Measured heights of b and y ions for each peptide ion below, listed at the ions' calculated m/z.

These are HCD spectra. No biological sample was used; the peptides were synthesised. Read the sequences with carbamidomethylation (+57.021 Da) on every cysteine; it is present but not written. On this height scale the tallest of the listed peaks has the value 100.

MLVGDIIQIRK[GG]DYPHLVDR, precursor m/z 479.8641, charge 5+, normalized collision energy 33
peak 175.119 I=35 y1
peak 245.132 I=46 b2
peak 290.146 I=5 y2
peak 320.182 I=36 y5^2
peak 344.200 I=11 b3
peak 368.709 I=34 y6^2
peak 389.214 I=29 y3
peak 401.222 I=4 b4
peak 450.240 I=24 y7^2
peak 471.585 I=4 y10^3
peak 502.298 I=64 y4
peak 509.279 I=26 y11^3
peak 516.249 I=31 b5
peak 551.966 I=100 y12^3
peak 589.660 I=65 y13^3
peak 627.355 I=22 y14^3
peak 629.333 I=13 b6
peak 639.357 I=38 y5
peak 665.697 I=10 y15^3
peak 684.704 I=26 y16^3
peak 706.873 I=8 y10^2
peak 736.410 I=35 y6
peak 755.422 I=30 y18^3
peak 763.415 I=14 y11^2
peak 827.445 I=29 y12^2
peak 883.987 I=17 y13^2
peak 899.473 I=9 y7
peak 940.529 I=4 y14^2
peak 1014.500 I=2 y8

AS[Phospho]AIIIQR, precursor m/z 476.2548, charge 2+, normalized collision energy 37
peak 175.119 I=26 y1
peak 239.043 I=2 b2
peak 303.178 I=15 y2
peak 416.262 I=55 y3
peak 529.346 I=100 y4
peak 642.430 I=29 y5
peak 713.467 I=7 y6

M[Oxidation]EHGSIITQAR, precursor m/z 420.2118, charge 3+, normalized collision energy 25
peak 175.119 I=5 y1
peak 238.135 I=9 y4^2
peak 246.156 I=9 y2
peak 294.677 I=4 y5^2
peak 336.145 I=2 b6^2
peak 374.215 I=25 y3
peak 414.144 I=2 b3
peak 443.210 I=3 b8^2
peak 471.166 I=3 b4
peak 475.262 I=100 y4
peak 558.198 I=14 b5
peak 588.346 I=16 y5
peak 671.282 I=49 b6
peak 784.366 I=8 b7

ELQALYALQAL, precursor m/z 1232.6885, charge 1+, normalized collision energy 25
peak 331.198 I=4 y3
peak 371.193 I=6 b3
peak 442.230 I=20 b4
peak 444.282 I=4 y4
peak 515.319 I=3 y5
peak 555.314 I=39 b5
peak 678.382 I=15 y6
peak 718.377 I=50 b6
peak 789.414 I=100 b7
peak 791.466 I=7 y7
peak 902.498 I=71 b8
peak 990.562 I=3 y9
peak 1030.557 I=32 b9
peak 1101.594 I=61 b10

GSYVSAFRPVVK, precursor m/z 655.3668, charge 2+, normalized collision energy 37
peak 145.061 I=3 b2
peak 147.113 I=12 y1
peak 246.181 I=9 y2
peak 308.124 I=20 b3
peak 407.193 I=2 b4
peak 442.302 I=14 y4
peak 452.274 I=4 y8^2
peak 501.808 I=4 y9^2
peak 583.340 I=1 y10^2
peak 598.404 I=6 y5
peak 745.472 I=14 y6
peak 816.509 I=23 y7
peak 868.431 I=3 b8
peak 903.541 I=100 y8
peak 1002.609 I=27 y9
peak 1064.552 I=3 b10
peak 1163.621 I=2 b11
peak 1165.673 I=3 y10